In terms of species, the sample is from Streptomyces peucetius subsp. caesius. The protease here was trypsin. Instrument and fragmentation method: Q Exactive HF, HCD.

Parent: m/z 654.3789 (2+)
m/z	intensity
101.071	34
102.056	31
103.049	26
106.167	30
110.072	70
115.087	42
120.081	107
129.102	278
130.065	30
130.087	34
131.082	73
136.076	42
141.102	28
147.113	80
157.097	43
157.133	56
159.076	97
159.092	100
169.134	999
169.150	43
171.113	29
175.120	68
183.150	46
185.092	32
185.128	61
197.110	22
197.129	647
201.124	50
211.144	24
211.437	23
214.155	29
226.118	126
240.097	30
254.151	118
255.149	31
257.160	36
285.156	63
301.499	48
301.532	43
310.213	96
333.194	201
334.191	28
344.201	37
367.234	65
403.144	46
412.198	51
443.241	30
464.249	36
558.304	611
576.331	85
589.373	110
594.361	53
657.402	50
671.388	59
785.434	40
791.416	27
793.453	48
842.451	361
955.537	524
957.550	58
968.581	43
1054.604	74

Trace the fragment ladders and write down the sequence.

Precursor: m/z 654.3789; charge: 2+; neutral mass: 1306.743 Da.

For the y series, read from the C-terminus and start from water plus a proton (19.018):
y1 147.113: +128.095 = K
y2 333.194: +186.081 = W
y4 558.304: +225.110 = tentatively P + Q, order unknown
y5 671.388: +113.084 = L/I
y6 785.434: +114.046 = N
y7 842.451: +57.017 = G
y8 955.537: +113.086 = L/I
y9 1054.604: +99.067 = V
What remains between the final y ion and the whole peptide (MH+)? 253.15 = tentatively P + R, order unknown

b series read N-terminus first; origin at a proton (1.007):
b? 157.097: +156.090 = tentatively R, or G + V, order unknown
b? 254.151: +97.054 = P

These singly charged ions give only part of the sequence: [gap 156.090]PVLGNL[gap 225.110]WK. Read L as L or I.

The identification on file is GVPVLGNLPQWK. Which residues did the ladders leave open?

- GV: calculated 156.090, observed 156.090
- PQ: calculated 225.111, observed 225.110
Whole peptide: calculated 1306.740 Da, measured 1306.743.

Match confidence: confident
What each peak is:
m/z 101.071: immonium Q
m/z 129.102: a2
m/z 130.087: y1-NH3
m/z 147.113: y1
m/z 157.097: b2
m/z 159.092: immonium W
m/z 169.134: internal VP-CO
m/z 171.113: internal LG
m/z 183.150: internal LP-CO
m/z 197.129: internal VP
m/z 211.144: internal LP
m/z 226.118: internal PQ
m/z 254.151: b3
m/z 285.156: internal LGN
m/z 310.213: internal PVL
m/z 333.194: y2
m/z 367.234: internal PVLG
m/z 412.198: internal PQW
m/z 443.241: y3-H2O
m/z 558.304: y4
m/z 576.331: y10++
m/z 594.361: internal PVLGNL
m/z 671.388: y5
m/z 785.434: y6
m/z 842.451: y7
m/z 955.537: y8
m/z 957.550: b10-H2O
m/z 1054.604: y9